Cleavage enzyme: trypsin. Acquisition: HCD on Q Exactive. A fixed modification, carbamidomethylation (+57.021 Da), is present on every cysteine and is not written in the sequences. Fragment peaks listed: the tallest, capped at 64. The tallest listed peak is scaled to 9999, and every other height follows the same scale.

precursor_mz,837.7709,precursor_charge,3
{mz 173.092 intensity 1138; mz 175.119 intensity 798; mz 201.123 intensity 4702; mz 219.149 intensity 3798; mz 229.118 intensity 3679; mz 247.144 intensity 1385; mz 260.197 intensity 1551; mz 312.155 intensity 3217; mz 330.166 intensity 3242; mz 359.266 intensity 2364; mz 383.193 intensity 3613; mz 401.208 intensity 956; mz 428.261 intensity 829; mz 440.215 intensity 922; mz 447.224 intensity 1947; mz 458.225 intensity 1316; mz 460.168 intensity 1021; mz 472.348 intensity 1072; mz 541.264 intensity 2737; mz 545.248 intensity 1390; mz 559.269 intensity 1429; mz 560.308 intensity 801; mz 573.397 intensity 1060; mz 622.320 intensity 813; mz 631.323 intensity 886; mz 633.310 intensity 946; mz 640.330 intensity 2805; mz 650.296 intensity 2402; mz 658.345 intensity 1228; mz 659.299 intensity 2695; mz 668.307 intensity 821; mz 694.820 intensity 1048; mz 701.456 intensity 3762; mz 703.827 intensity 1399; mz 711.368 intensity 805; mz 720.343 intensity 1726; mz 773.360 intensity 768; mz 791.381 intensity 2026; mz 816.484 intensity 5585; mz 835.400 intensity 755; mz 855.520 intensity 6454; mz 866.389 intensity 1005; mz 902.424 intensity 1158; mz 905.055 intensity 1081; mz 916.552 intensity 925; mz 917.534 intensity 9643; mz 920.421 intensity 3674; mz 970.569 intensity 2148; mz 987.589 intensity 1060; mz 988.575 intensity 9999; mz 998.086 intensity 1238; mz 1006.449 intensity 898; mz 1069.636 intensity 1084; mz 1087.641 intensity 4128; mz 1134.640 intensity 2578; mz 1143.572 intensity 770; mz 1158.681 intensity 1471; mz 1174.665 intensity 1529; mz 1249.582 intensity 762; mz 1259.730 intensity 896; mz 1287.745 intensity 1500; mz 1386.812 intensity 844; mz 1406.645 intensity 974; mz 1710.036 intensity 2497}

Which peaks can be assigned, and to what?
173.09	internal TA
201.12	a2
229.12	b2
260.20	y2
312.16	b3-H2O
330.17	b3
359.27	y3
383.19	b4-H2O
401.21	b4
440.22	b5-H2O
458.23	b5
472.35	y4
541.26	b6-H2O
559.27	b6
573.40	y5
640.33	b7-H2O
658.35	b7
701.46	y7
773.36	b8
816.48	y8
902.42	b9-H2O
917.53	y9
920.42	b9
970.57	y10-H2O
988.58	y10
1069.64	y11-H2O
1087.64	y11
1158.68	y12
1259.73	y13
1406.65	b15-H2O

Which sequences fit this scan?
* DLTAGTVDFGSSTTAVATN[Deamidated]GATIVLK: 0.90